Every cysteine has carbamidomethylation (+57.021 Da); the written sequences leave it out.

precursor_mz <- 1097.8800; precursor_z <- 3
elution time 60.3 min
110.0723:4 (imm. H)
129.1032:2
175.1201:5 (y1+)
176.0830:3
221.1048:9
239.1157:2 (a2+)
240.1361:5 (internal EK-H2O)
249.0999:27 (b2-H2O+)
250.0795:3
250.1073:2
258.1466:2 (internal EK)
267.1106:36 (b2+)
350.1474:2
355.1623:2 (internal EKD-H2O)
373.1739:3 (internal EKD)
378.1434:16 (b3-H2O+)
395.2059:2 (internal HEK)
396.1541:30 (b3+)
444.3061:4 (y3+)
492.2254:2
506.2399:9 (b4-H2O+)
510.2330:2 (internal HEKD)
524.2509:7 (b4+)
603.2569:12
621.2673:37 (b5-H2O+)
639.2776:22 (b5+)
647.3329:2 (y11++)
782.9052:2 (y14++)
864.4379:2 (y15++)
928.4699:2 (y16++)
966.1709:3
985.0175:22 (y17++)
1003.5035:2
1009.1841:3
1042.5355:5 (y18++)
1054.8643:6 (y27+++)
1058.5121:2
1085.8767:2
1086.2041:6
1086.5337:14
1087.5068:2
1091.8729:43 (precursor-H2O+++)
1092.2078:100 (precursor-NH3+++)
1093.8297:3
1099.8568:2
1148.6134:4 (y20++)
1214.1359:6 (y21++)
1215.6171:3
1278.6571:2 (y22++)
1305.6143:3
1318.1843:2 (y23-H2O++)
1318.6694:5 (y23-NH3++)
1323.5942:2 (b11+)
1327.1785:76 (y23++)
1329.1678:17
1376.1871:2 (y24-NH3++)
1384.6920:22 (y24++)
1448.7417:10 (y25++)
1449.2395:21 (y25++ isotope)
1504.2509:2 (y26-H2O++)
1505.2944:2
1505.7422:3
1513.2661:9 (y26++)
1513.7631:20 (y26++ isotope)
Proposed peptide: EHEKDPEMLVDLQYSLANSYASTPELRR
Probability: 99%
Mods: none; Chemical formula: C142H223N39O49S; Theoretical neutral mass: 3290.5878 Da; Protein match: Dedicator of cytokinesis protein 10 (DOCK10, Q96BY6)

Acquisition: The analysed material came from Homo sapiens. The proteins were cleaved with trypsin. Fragmented using HCD.